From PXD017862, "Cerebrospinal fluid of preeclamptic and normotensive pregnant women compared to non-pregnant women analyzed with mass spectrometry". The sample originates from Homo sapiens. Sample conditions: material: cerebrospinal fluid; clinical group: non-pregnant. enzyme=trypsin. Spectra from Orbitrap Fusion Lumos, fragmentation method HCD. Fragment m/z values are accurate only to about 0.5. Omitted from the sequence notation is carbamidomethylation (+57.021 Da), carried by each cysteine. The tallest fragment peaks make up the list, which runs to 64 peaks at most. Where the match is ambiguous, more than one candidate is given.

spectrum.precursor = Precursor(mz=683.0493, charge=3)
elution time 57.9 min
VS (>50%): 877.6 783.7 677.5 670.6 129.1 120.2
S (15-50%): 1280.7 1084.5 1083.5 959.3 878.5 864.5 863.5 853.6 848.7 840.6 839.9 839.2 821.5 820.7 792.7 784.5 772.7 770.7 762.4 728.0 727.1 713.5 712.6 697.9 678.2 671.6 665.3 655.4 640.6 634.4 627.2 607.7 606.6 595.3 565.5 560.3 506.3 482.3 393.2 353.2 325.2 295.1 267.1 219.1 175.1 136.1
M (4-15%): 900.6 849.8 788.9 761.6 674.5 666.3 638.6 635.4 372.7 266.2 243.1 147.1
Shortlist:
1. [Gln->pyro-Glu]-QGALELIKKGYTQQLAFR (confidence 0.99)
Backbone bonds with an ion: 13 of 17
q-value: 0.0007
Source protein: Complement C3 (C3, P01024)
Position in protein: 1043-1060
Measured neutral mass: 2046.126 Da
Matched peaks:
ion	m/z
F immonium	120.2
Y immonium	136.1
y1	175.1
a4	325.2
b4	353.2
y3	393.2
b5	482.3
y4	506.3
b6	595.3
y10^2	606.6
y16^3	627.2
y5	634.4
y5+i	635.4
y11^2	670.6
p-18^3	677.5
y12^2	727.1
y6	762.4
y13^2	783.7
y14-18^2	839.2
y7	863.5
y7+i	864.5
y9	1083.5
y9+i	1084.5